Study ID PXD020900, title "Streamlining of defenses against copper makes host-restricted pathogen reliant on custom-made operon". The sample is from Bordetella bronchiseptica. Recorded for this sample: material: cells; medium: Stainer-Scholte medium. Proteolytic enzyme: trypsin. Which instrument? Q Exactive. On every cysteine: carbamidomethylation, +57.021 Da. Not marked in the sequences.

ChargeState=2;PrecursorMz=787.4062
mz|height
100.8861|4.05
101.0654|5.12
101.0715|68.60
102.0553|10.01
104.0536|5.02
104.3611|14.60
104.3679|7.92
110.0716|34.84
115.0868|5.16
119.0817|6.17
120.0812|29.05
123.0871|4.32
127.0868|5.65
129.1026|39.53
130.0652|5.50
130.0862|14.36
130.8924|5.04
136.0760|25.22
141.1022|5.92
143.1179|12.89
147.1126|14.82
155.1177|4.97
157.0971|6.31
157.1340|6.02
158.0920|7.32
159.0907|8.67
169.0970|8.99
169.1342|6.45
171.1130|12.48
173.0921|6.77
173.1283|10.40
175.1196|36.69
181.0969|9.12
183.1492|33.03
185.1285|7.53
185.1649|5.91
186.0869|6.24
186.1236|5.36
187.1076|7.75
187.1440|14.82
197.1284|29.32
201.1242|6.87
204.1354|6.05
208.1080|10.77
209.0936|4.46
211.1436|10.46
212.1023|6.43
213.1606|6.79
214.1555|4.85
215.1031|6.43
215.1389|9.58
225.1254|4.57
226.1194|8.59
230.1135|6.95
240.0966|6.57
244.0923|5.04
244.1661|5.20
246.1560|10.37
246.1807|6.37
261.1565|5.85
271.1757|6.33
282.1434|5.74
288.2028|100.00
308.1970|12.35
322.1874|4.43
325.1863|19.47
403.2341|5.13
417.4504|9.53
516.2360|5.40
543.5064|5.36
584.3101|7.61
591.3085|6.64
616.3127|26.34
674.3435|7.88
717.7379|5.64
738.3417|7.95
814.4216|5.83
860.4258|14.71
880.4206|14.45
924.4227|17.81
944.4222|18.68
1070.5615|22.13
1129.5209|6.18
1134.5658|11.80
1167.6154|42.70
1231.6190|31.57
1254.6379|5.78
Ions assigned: y1 +R (175.1196), y2 +L (288.2028), y3 +D (403.2341), y5 +ST (591.3085), y6 +M[+15.9949] (738.3417), y7 +W (924.4227), y9 +PI (1134.5658), y10 +P (1231.6190), y10++ (616.3127), b2 +IT (215.1389), y1-NH3 (158.0920), y2-NH3 (271.1757), y6-CH4SO (674.3435), y7-CH4SO (860.4258), y9-CH4SO (1070.5615), y10-CH4SO (1167.6154), y10-CH4SO++ (584.3101), b2-H2O (197.1284), b3-H2O (325.1863), a2 (187.1440), internal PPI (308.1970), Imm-Q (101.0715), Imm-M (104.0536), Imm-W (159.0907)
Peptide matches:
1. ITQPPIWM[+15.9949]STDLR (confident)
Mods: oxidation on M8
Error: +0.5 ppm
Explained intensity: 47%
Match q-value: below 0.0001
Taxon: Bordetella bronchiseptica
Measured neutral mass: 1572.798 Da